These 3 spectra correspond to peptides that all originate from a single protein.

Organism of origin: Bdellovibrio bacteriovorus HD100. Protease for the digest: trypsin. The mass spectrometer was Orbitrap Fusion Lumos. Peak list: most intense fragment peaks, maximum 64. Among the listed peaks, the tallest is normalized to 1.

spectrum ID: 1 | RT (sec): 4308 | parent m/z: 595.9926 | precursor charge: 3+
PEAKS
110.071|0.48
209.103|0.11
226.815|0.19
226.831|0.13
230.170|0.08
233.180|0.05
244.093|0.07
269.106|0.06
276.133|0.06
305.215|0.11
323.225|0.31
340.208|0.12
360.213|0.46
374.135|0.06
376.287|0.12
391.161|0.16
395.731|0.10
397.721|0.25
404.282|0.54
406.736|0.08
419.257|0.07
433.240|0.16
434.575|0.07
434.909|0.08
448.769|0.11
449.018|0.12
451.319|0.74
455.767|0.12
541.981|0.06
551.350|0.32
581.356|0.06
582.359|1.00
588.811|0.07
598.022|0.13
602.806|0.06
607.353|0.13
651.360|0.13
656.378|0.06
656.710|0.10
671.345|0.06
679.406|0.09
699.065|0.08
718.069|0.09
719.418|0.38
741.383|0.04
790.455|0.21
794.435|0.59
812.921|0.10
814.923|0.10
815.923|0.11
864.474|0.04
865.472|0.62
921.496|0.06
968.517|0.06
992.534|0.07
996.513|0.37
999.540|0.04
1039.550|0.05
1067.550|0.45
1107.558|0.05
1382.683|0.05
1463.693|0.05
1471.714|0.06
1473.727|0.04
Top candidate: [TMTpro]-VFQDAMAHMK[TMTpro]
Probability: 99%
Peaks accounted for: [(582.359, "y2"), (451.319, "y1"), (865.472, "b5"), (794.435, "b4"), (404.282, "b1"), (110.071, "immonium H"), (360.213, "y3 2+"), (1067.550, "b7"), (719.418, "y3"), (996.513, "b6"), (551.350, "b2"), (790.455, "y4"), (391.161, "int FQD"), (376.287, "a1"), (305.215, "tag ion"), (209.103, "int AH"), (395.731, "y4 2+"), (679.406, "b3"), (992.534, "y6"), (244.093, "int QD"), (269.106, "int HM"), (276.133, "int FQ"), (968.517, "a6"), (921.496, "y5"), (602.806, "b8 2+"), (1382.683, "y9"), (1039.550, "a7"), (1107.558, "y7")]

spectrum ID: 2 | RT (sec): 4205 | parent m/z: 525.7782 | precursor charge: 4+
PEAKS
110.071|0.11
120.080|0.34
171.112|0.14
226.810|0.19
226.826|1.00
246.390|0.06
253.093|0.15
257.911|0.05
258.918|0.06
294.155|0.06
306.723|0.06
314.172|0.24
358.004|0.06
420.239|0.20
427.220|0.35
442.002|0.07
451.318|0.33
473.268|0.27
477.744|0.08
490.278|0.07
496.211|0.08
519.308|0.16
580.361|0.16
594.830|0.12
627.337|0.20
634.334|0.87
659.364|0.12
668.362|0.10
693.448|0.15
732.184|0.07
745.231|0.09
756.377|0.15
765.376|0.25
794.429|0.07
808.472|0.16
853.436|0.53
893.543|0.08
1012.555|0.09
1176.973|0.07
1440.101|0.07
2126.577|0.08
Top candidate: [TMTpro]-DVDMFSGVHDIEK[TMTpro]
Probability: 99%
Peaks accounted for: [(634.334, "b3"), (120.080, "immonium F"), (451.318, "y1"), (473.268, "y5 2+"), (765.376, "b4"), (420.239, "b1"), (808.472, "y4"), (580.361, "y2"), (519.308, "b2"), (253.093, "int HD"), (693.448, "y3"), (659.364, "y9-H2O 2+"), (594.830, "y8 2+"), (110.071, "immonium H"), (668.362, "y9 2+"), (294.155, "int GVH")]

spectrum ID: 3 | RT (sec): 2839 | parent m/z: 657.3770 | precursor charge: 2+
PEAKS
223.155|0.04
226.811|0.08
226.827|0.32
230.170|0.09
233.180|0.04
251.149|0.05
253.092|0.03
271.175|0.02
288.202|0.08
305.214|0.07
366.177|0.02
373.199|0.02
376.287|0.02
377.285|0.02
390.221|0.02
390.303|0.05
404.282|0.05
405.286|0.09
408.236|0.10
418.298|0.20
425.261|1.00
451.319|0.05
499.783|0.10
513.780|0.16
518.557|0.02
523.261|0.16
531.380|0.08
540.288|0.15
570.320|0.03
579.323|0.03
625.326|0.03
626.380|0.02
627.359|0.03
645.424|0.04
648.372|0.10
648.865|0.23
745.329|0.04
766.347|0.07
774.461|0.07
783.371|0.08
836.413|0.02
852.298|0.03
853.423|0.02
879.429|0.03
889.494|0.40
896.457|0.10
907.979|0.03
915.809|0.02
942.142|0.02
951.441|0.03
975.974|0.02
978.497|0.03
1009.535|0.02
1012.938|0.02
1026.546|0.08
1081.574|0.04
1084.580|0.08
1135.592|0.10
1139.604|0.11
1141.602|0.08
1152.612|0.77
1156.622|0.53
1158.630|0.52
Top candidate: [TMTpro]-LINEDHIR
Probability: 99%
Peaks accounted for: [(425.261, "y3"), (889.494, "b5"), (648.865, "prec-NH3 2+"), (418.298, "b1"), (513.780, "b6 2+"), (523.261, "y4-NH3"), (540.288, "y4"), (648.372, "prec-H2O 2+"), (896.457, "y7"), (408.236, "y3-NH3"), (531.380, "b2"), (288.202, "y2"), (783.371, "y6"), (1026.546, "b6"), (305.214, "tag ion"), (774.461, "b4"), (766.347, "y6-NH3"), (251.149, "int HI"), (390.303, "a1"), (645.424, "b3"), (223.155, "int HI-CO"), (570.320, "b7 2+"), (253.092, "int DH"), (879.429, "y7-NH3"), (366.177, "int DHI"), (271.175, "y2-NH3")]

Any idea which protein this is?
Phosphate-specific transport system accessory protein PhoU (phoU, Q6MP49).

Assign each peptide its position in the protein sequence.
DVDMFSGVHDIEK (41-53), LINEDHIR (54-61), VFQDAMAHMK (166-175).

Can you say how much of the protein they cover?
Covered: 31 of 224 residues = 14%.